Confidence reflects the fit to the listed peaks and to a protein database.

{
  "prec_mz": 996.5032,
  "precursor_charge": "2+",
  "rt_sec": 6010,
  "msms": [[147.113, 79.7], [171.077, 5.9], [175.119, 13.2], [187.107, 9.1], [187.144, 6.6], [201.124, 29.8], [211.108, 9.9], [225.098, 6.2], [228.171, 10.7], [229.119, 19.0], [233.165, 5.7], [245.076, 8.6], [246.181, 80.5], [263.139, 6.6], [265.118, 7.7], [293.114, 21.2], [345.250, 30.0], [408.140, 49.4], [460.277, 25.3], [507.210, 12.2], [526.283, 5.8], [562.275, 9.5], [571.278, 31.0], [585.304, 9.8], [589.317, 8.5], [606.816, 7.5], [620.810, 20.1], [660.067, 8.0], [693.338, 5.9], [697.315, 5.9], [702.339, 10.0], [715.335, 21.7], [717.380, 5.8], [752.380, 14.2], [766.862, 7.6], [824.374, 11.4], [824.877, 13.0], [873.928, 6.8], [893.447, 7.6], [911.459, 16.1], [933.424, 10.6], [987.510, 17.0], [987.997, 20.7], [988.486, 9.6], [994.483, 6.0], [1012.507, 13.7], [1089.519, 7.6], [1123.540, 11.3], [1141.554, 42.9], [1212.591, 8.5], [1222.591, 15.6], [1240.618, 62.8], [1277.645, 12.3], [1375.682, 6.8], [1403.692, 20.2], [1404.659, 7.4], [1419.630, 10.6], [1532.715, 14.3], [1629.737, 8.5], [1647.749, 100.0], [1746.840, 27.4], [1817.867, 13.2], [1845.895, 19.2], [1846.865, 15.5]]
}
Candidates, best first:
#1 EVNSERPVTEVYEDVVK [very strong]
Modifications: none | Formula: C86H138N22O32 | Precursor error: +3.6 ppm | Bond coverage: 12 of 16 | Source protein: UMP-CMP kinase 1 (C29F7.3, O17622) | Protein positions: 167-183 | Precursor neutral mass: 1990.992 Da
Ions assigned: 147.113 y(1) | 201.124 a(2) | 211.108 b(2)-H2O | 228.171 y(2)-H2O | 229.119 b(2) | 245.076 ED internal | 246.181 y(2) | 263.139 VY internal | 265.118 YE-CO internal | 293.114 YE internal | 345.250 y(3) | 408.140 YED internal | 460.277 y(4) | 507.210 VYED internal | 526.283 PVTEV internal | 562.275 b(10)-H2O^2 | 571.278 b(10)^2 | 589.317 y(5) | 620.810 b(11)^2 | 693.338 b(12)-H2O^2 | 697.315 b(6)-H2O | 702.339 b(12)^2 | 715.335 b(6) | 717.380 y(12)^2 | 752.380 y(6) | 766.862 b(13)^2 | 824.374 b(14)^2 | 824.877 b(14)^2+i | 873.928 b(15)^2 | 893.447 b(8)-H2O | 911.459 b(8) | 987.510 precursor-H2O^2 | 987.997 precursor-NH3^2 | 994.483 b(9)-H2O | 1012.507 b(9) | 1123.540 b(10)-H2O | 1141.554 b(10) | 1222.591 b(11)-H2O | 1240.618 b(11) | 1277.645 y(11) | 1375.682 a(12) | 1403.692 b(12) | 1532.715 b(13) | 1629.737 b(14)-H2O | 1647.749 b(14) | 1746.840 b(15) | 1845.895 b(16)

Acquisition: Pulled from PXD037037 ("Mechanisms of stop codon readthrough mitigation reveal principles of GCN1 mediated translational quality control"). Species listed for the study: Caenorhabditis elegans and Homo sapiens. Digestion: trypsin. The mass spectrometer used was Q Exactive HF, with HCD as the fragmentation method.